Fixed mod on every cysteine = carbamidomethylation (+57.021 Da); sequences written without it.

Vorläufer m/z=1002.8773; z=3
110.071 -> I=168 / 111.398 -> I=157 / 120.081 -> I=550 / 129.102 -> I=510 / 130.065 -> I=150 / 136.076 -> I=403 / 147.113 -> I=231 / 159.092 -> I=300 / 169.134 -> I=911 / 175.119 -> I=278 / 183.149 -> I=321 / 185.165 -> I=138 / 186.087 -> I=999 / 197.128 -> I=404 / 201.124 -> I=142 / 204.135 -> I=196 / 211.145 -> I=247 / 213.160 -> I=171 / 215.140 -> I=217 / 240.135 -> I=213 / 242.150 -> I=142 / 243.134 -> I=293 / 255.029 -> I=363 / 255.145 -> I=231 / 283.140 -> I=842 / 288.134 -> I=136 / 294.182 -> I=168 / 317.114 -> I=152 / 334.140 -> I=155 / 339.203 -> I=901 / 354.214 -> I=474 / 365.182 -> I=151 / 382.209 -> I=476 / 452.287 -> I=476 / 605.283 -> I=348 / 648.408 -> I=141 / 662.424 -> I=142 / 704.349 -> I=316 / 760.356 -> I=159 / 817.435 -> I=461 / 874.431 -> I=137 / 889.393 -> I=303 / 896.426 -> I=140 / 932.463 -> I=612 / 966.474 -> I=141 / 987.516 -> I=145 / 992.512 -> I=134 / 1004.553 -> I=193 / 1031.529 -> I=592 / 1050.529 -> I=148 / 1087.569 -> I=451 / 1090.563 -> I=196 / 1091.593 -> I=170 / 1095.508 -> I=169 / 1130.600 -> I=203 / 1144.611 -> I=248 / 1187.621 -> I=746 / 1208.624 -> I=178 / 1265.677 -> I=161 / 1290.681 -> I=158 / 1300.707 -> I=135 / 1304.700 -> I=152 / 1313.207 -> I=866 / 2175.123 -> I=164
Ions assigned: y1 +R (175.119); y5 (605.283); y6 +V (704.349); y7 +L (817.435); y8 +D (932.463); y9 +V (1031.529); y10 +V (1130.600); y11 +G (1187.621); y12 +L (1300.707); y20^2 (1087.569); y24^2 (1313.207); b2 +AN (186.087); b3 +P (283.140); b4 +V (382.209); y24-NH3^2 (1304.700); b4-NH3 (365.182); a3 (255.145); a4 (354.214); PV-CO internal (169.134); PI-CO internal (183.149); LV-CO internal (185.165); PV internal (197.128); PI internal (211.145); LV internal (213.160); IQ internal (242.150); PVP internal (294.182); PIQ internal (339.203); PIQL internal (452.287); PVPIQL internal (648.408); PIQLPI internal (662.424); Imm-F (120.081)
Top candidate: ANPVPIQLPIGKEDSFLGVVDLVNMNAR 90%
Precursor error: +3.1 ppm
Bond coverage: 13 of 27
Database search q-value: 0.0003
Precursor neutral mass: 3005.610 Da

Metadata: The sample was digested using trypsin. The spectra come from Orbitrap Exploris 480, and fragmentation was by HCD.